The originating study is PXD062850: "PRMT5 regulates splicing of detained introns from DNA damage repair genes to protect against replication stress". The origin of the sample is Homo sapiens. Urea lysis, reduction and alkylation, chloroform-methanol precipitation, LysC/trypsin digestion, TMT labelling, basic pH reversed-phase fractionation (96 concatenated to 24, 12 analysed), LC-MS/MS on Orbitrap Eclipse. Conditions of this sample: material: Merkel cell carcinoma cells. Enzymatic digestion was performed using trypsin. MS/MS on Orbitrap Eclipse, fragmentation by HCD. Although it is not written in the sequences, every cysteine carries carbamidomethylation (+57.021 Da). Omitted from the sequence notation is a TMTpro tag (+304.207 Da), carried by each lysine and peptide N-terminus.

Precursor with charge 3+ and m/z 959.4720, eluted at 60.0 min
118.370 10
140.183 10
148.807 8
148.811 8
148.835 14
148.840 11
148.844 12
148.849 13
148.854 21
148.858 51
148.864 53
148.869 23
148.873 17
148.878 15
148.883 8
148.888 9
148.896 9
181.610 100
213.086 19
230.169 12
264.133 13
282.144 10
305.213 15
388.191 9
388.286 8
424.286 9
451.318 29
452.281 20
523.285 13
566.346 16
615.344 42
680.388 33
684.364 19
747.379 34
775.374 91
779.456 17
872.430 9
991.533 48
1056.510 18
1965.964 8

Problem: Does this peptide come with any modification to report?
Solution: No, nothing to report.

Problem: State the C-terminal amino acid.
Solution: Lysine (K)

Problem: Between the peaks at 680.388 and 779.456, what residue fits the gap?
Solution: The spacing comes out at 99.068. That corresponds to valine (V), residue mass 99.068.

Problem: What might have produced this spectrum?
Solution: FYCPPSLQMDDNLPDVNDK (confidence 99%)

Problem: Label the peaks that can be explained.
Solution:
| m/z | ion |
|---|---|
| 213.086 | internal-PD |
| 264.133 | internal-PPS-18 |
| 282.144 | internal-PPS |
| 305.213 | tag ion |
| 424.286 | a1 |
| 451.318 | y1 |
| 452.281 | b1 |
| 523.285 | internal-PPSLQ |
| 566.346 | y2 |
| 615.344 | b2 |
| 680.388 | y3 |
| 747.379 | a3 |
| 775.374 | b3 |
| 779.456 | y4 |
| 872.430 | b4 |
| 991.533 | y6 |
| 1056.510 | b6 |

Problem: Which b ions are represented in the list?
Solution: b1, b2, b3, b4 and b6.

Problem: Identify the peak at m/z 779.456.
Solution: That's y4 at m/z 779.456, in other words the last 4 residues (VNDK), charge 1+.

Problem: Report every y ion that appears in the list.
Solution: y1, y2, y3, y4 and y6.

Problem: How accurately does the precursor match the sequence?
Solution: The error is -2.6 ppm, given a calculated m/z of 959.4745.